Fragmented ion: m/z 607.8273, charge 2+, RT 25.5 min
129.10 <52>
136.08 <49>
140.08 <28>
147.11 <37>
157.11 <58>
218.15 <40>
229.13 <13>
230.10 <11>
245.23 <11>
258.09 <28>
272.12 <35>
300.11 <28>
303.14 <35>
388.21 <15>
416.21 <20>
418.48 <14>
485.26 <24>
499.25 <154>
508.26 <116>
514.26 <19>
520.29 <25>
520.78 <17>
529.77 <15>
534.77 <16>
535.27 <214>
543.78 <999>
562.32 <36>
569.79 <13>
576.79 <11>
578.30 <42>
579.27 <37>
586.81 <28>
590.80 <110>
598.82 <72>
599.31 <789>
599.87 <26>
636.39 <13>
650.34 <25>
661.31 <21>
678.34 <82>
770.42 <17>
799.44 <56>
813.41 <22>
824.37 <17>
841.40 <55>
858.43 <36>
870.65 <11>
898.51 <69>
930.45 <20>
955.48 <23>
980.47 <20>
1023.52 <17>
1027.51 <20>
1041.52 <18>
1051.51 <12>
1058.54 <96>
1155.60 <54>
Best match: RC[Carbamidomethyl]VYVYRAK
Conf.: 99%
Chemical formula: C54H87N17O13S | Monoisotopic mass: 1213.6390 Da | Precursor error: +0.9 ppm | Explained intensity: 47% | Bonds covered: 8 of 8 | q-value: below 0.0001 | Protein: Large ribosomal subunit protein eL33 (LOC113493012, A0A7E5VE68) | Organism: Trichoplusia ni | Neutral mass: 1213.640 Da | Residues the ladder does not order: none
Fragment assignments:
129.10 <52> "y1-H2O"
136.08 <49> "Imm-Y"
140.08 <28> "?"
147.11 <37> "y1"
157.11 <58> "?"
218.15 <40> "y2"
229.13 <13> "?"
230.10 <11> "?"
245.23 <11> "?"
258.09 <28> "?"
272.12 <35> "?"
300.11 <28> "b2-NH3"
303.14 <35> "?"
388.21 <15> "a3"
416.21 <20> "b3"
418.48 <14> "?"
485.26 <24> "?"
499.25 <154> "b7++"
508.26 <116> "?"
514.26 <19> "?"
520.29 <25> "y4-NH3"
520.78 <17> "?"
529.77 <15> "y8++"
534.77 <16> "b8++"
535.27 <214> "?"
543.78 <999> "?"
562.32 <36> "?"
569.79 <13> "?"
576.79 <11> "?"
578.30 <42> "?"
579.27 <37> "b4"
586.81 <28> "?"
590.80 <110> "?"
598.82 <72> "parent-H2O++"
599.31 <789> "parent-NH3++"
599.87 <26> "?"
636.39 <13> "y5"
650.34 <25> "a5"
661.31 <21> "b5-NH3"
678.34 <82> "b5"
770.42 <17> "?"
799.44 <56> "y6"
813.41 <22> "a6"
824.37 <17> "b6-NH3"
841.40 <55> "b6"
858.43 <36> "?"
870.65 <11> "?"
898.51 <69> "y7"
930.45 <20> "?"
955.48 <23> "?"
980.47 <20> "b7-NH3"
1023.52 <17> "?"
1027.51 <20> "?"
1041.52 <18> "y8-NH3"
1051.51 <12> "b8-NH3"
1058.54 <96> "y8"
1155.60 <54> "?"

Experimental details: The sample was sourced from Trichoplusia ni. Sample details: strain: High Five cells; material: purified recombinant human UBR4/KCMF1/CALM1 complex with copurified insect proteins; extract: HisTrap affinity and size-exclusion purification. The proteins underwent trypsin digestion. The instrument in this experiment was Orbitrap Exploris 480; ions were fragmented by HCD.